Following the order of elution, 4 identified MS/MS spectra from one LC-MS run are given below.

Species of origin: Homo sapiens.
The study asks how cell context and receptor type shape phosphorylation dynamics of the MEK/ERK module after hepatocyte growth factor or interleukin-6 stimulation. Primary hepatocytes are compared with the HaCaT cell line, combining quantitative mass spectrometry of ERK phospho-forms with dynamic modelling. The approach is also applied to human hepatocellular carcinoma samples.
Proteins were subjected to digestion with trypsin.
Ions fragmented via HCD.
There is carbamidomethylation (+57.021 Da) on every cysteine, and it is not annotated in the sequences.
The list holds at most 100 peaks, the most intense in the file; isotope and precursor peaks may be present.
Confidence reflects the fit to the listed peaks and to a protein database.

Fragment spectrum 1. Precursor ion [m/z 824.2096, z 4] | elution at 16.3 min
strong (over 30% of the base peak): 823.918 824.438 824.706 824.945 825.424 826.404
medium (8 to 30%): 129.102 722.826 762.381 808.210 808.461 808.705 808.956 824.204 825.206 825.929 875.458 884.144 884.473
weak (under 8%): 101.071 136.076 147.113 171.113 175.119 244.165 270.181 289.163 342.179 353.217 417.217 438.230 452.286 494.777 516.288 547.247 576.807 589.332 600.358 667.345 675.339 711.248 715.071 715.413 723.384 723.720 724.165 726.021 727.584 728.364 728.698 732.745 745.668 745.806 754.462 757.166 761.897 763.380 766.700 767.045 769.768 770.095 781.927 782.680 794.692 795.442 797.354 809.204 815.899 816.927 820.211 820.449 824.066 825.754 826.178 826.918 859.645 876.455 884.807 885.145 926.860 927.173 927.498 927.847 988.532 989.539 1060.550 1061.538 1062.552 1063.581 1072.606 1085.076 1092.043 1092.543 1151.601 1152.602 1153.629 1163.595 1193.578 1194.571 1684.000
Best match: GLVM(ox)VKPGSIKPHQKVEAQVYILSKEEGGR (high, 99%)
Peak annotations: 808.461 prec-CH4SO^4 iso1, 824.204 prec^4, 762.381 y(7), 808.705 prec-CH4SO^4 iso2, 875.458 y(8), 884.473 y(24)^3 iso1, 808.956 prec-CH4SO^4 iso3, 884.144 y(24)^3, 808.210 prec-CH4SO^4, 988.532 y(9), 884.807 y(24)^3 iso2, 175.119 y(1), 136.076 Imm-Y, 417.217 b(4), 885.145 y(24)^3 iso3, 547.247 y(5), 723.384 y(19)^3, 723.720 y(19)^3 iso1, 675.339 y(6), 876.455 y(8) iso1, 763.380 y(7) iso1, 1151.601 y(10), 516.288 b(5), 171.113 b(2), 989.539 y(9) iso1, 494.777 y(9)^2, 452.286 b(5)-CH4SO, 289.163 y(3), 438.230 y(8)^2, 270.181 b(3), 715.071 b(20)^3, 101.071 Imm-Q, 353.217 b(4)-CH4SO, 1153.629 b(21)^2, 1152.602 y(10) iso1, 1063.581 b(20)-NH3^2, 926.860 y(25)^3

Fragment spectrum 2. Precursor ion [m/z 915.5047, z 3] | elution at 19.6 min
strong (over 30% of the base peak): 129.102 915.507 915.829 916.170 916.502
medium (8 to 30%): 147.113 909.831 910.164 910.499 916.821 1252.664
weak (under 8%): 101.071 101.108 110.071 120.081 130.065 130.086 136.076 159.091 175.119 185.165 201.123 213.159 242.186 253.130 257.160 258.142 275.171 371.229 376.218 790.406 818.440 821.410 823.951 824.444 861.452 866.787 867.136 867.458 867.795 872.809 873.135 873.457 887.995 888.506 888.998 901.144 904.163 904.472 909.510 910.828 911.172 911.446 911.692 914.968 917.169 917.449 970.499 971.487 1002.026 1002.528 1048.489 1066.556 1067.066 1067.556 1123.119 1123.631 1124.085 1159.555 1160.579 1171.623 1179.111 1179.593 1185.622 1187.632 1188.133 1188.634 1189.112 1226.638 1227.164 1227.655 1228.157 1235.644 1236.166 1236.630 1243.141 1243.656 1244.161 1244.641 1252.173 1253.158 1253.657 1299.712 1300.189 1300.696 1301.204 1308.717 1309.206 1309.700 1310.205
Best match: KLEELELDEQQRKRLEAFLTQK (high, 99%)
Peak annotations: 915.507 prec^3, 129.102 y(1)-H2O, 909.831 prec-NH3^3, 910.164 prec-NH3^3 iso1, 910.499 prec-NH3^3 iso2, 1252.664 y(20)^2 iso1, 147.113 y(1), 910.828 prec-NH3^3 iso3, 1300.189 y(21)-NH3^2, 1252.173 y(20)^2, 1253.158 y(20)^2 iso2, 1299.712 b(21)^2, 887.995 y(14)^2, 1308.717 y(21)^2, 130.086 y(1)-NH3, 909.510 prec-H2O^3, 1300.696 y(21)-NH3^2 iso1, 1253.657 y(20)^2 iso3, 1227.164 b(20)-NH3^2, 1188.133 y(19)^2 iso1, 1123.119 y(18)^2, 258.142 y(2)-NH3, 1067.066 y(17)^2 iso1, 1301.204 y(21)-NH3^2 iso2, 1227.655 b(20)-NH3^2 iso1, 101.071 Imm-Q, 120.081 Imm-F, 1187.632 y(19)^2, 1188.634 y(19)^2 iso2, 872.809 y(21)^3, 376.218 y(3), 1243.141 y(20)-H2O^2, 1235.644 b(20)^2, 1226.638 b(20)-H2O^2, 970.499 b(8), 818.440 y(7)-H2O, 275.171 y(2), 101.108 a(1), 1066.556 y(17)^2, 371.229 b(3), 257.160 y(2)-H2O, 242.186 b(2), 1228.157 b(20)-NH3^2 iso2, 1179.111 y(19)-NH3^2

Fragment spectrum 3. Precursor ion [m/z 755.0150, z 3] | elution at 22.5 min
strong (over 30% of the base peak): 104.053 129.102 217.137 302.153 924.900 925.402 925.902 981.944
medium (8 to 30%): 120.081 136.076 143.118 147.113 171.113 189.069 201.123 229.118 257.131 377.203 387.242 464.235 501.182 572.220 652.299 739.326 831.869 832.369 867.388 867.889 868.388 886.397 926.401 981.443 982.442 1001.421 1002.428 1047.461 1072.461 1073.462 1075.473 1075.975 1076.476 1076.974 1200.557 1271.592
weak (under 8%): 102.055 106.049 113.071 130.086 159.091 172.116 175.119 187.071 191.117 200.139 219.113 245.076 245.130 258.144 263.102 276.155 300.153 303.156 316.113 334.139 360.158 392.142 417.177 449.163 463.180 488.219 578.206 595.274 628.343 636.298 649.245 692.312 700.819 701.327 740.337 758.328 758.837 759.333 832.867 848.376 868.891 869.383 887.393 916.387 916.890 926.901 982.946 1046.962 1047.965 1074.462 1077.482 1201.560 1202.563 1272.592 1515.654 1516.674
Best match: LGMIDAFDEAKADFSGMSTEK (high, 99%)
Peak annotations: 104.053 Imm-M, 925.402 y(17)^2 iso1, 924.900 y(17)^2, 302.153 b(3), 217.137 internal MI-CO, 925.902 y(17)^2 iso2, 981.944 y(18)^2 iso1, 129.102 y(1)-H2O, 1075.975 y(20)^2 iso1, 981.443 y(18)^2, 120.081 Imm-F, 1075.473 y(20)^2, 171.113 b(2), 1076.476 y(20)^2 iso2, 1072.461 y(10), 867.388 y(16)^2, 867.889 y(16)^2 iso1, 982.442 y(18)^2 iso2, 831.869 y(15)^2, 1073.462 y(10) iso1, 832.369 y(15)^2 iso1, 886.397 y(8), 147.113 y(1), 1001.421 y(9), 868.388 y(16)^2 iso2, 739.326 y(7), 926.401 y(17)^2 iso3, 464.235 y(4), 1076.974 y(20)^2 iso3, 1200.557 y(11), 1271.592 y(12), 229.118 internal ID, 652.299 y(6), 143.118 a(2), 377.203 y(3), 189.069 internal GM, 201.123 internal ID-CO, 1047.461 y(19)^2 iso1, 1002.428 y(9) iso1, 832.867 y(15)^2 iso2, 130.086 y(1)-NH3, 1046.962 y(19)^2, 758.328 y(14)^2, 982.946 y(18)^2 iso3, 334.139 internal DAF, 1047.965 y(19)^2 iso2, 1201.560 y(11) iso1, 758.837 y(14)^2 iso1, 276.155 y(2), 258.144 y(2)-H2O, 303.156 b(3) iso1, 172.116 b(2) iso1, 187.071 internal DA, 360.158 internal MID, 868.891 y(16)^2 iso3, 245.130 internal MI, 1272.592 y(12) iso1, 316.113 internal DEA, 916.387 y(17)-NH3^2, 449.163 internal DAFD, 1074.462 y(10) iso2, 300.153 internal IDA, 636.298 y(12)^2, 887.393 y(8) iso1, 759.333 y(14)^2 iso2, 417.177 internal GMID, 200.139 internal AK, 263.102 internal FD, 1515.654 y(14), 700.819 y(13)^2, 219.113 internal AF, 463.180 internal AFDE, 392.142 internal FDE, 245.076 internal DE, 595.274 y(5), 701.327 y(13)^2 iso1, 692.312 y(13)-NH3^2, 102.055 Imm-E, 191.117 internal AF-CO, 1202.563 y(11) iso2, 916.890 y(17)-NH3^2 iso1

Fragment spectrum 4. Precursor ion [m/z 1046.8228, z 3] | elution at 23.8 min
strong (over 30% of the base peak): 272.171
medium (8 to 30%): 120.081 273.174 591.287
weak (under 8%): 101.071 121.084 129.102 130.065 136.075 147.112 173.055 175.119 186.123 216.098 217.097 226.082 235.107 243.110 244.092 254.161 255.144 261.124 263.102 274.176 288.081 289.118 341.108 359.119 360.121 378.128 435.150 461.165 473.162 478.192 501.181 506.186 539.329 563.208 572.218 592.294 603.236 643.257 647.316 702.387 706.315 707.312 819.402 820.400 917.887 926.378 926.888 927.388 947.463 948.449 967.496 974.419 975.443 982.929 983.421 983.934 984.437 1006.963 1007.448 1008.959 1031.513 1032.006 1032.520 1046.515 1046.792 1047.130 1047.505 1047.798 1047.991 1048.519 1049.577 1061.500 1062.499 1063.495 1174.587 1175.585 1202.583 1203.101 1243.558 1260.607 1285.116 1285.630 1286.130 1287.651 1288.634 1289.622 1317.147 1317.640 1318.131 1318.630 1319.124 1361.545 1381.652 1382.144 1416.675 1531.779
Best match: FDDGAGGDNEVQRTM(ox)LELINQLDGFDPR (high, 99%)
Peak annotations: 272.171 y(2), 120.081 Imm-F, 273.174 y(2) iso1, 591.287 y(5), 1061.500 y(9), 175.119 y(1), 263.102 b(2), 1317.640 y(23)^2 iso1, 359.119 internal DNE, 819.402 y(7), 706.315 y(6), 1318.131 y(23)^2 iso2, 1062.499 y(9) iso1, 244.092 internal NE, 235.107 a(2), 1174.587 y(10), 378.128 b(3), 1317.147 y(23)^2, 1318.630 y(23)^2 iso3, 288.081 internal DDG, 243.110 internal NQ, 1288.634 y(22)^2, 947.463 y(8), 592.294 y(5) iso1, 255.144 y(2)-NH3, 1175.585 y(10) iso1, 917.887 b(17)-NH3^2, 478.192 a(5), 254.161 y(2)-H2O, 506.186 b(5), 435.150 b(4), 1287.651 y(11), 1063.495 y(9) iso2, 820.400 y(7) iso1, 926.378 b(17)^2, 982.929 b(18)^2, 926.888 b(17)^2 iso1, 341.108 internal DNE-H2O, 173.055 internal DG, 1031.513 y(17)^2, 707.312 y(6) iso1, 927.388 b(17)^2 iso2, 1202.583 y(20)^2, 563.208 b(6), 121.084 Imm-F iso1, 1032.006 y(17)^2 iso1, 974.419 b(18)-NH3^2, 226.082 internal NE-H2O, 967.496 y(16)^2, 360.121 internal DNE iso1, 101.071 Imm-Q, 274.176 y(2) iso2, 216.098 internal NE-CO, 1361.545 b(13), 261.124 internal M(ox)L